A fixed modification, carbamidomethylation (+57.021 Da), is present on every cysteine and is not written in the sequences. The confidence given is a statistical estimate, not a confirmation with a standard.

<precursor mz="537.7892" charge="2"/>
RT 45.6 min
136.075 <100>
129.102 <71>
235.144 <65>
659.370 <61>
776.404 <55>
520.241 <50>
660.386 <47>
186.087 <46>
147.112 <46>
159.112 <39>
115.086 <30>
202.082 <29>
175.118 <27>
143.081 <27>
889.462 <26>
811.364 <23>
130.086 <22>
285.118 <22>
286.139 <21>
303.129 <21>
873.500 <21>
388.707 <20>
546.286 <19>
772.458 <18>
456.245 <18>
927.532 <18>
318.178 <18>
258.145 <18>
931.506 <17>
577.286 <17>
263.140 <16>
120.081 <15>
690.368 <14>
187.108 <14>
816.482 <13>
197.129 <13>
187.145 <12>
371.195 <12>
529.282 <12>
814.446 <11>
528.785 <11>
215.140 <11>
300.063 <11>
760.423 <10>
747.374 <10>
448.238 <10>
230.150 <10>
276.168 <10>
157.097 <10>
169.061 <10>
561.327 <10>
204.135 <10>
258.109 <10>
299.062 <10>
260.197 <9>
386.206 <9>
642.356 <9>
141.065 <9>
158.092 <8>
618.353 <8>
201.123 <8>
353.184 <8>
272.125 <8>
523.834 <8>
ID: SNTIIEVNGK
Confidence: very strong, 99%
PTMs: none; Elemental formula: C45H79N13O17; Monoisotopic mass: 1073.5717 Da; Precursor error: -7.3 ppm; Intensity explained: 30%; Backbone bonds with an ion: 7 of 9; Neutral mass: 1073.564 Da; Cleavage: one end was not made by the enzyme
Assignments:
mz,ion
129.102,y1-18
130.086,y1-17
147.112,y1
187.108,y2-17
202.082,b2
204.135,y2
285.118,b3-18
303.129,b3
318.178,y3
456.245,IEVN internal
528.785,precursor-18^2
529.282,precursor-17^2
546.286,y5
659.370,y6
772.458,y7
873.500,y8

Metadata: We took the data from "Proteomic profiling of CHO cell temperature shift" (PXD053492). Organism: Cricetulus griseus. Experimental condition: strain: CHO-K1 (monoclonal antibody producing); material: cells; medium: SFM-II; treatment: temperature shift to 31 °C. The enzyme used for digestion was trypsin. The peptide ions were fragmented by HCD; the mass spectrometer was Orbitrap Eclipse.